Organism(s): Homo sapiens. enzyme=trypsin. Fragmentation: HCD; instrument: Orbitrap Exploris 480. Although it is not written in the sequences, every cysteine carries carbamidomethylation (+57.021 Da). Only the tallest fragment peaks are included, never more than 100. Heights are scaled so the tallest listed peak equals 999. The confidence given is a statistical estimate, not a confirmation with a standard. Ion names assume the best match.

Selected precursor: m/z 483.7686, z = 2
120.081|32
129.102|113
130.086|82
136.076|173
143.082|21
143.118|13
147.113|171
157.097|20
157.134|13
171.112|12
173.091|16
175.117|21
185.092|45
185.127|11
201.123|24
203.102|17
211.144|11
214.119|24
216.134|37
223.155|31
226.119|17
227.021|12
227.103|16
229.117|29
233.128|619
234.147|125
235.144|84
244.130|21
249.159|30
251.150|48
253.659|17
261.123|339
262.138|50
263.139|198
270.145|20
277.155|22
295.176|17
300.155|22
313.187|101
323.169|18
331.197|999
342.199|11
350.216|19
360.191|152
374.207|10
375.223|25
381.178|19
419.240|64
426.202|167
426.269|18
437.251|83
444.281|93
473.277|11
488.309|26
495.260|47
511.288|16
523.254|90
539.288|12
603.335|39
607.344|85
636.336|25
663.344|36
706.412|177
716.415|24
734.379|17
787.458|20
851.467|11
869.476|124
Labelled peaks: {"129.10": "y1-H2O", "130.09": "y1-NH3", "136.08": "Imm-Y", "147.11": "y1", "157.10": "int PS-CO", "185.09": "int PS", "211.14": "int IP", "216.13": "y2-H2O", "233.13": "a2", "234.15": "y2", "235.14": "int YV-CO", "249.16": "int YI-CO", "261.12": "b2", "263.14": "int YV", "277.16": "int YI", "313.19": "y3-H2O", "331.20": "y3", "360.19": "b3", "374.21": "int YIP", "426.20": "int YVY", "426.27": "y4-H2O", "444.28": "y4", "473.28": "int VYIP", "495.26": "a4", "523.25": "b4", "539.29": "int YVYI", "607.34": "y5", "636.34": "b5", "706.41": "y6", "851.47": "y7-H2O", "869.48": "y7"}
Peptide matches:
  PYVYIPSK (secure, 99%)
Formula: C48H71N9O12; Error: +0.4 ppm; Matched intensity: 82%; Backbone bonds with an ion: 7 of 7; Protein match: H/ACA ribonucleoprotein complex subunit 2 (NHP2, Q9NX24); Protein positions: 104-111; Termini: one end was not made by the enzyme; Order not shown by the fragments: none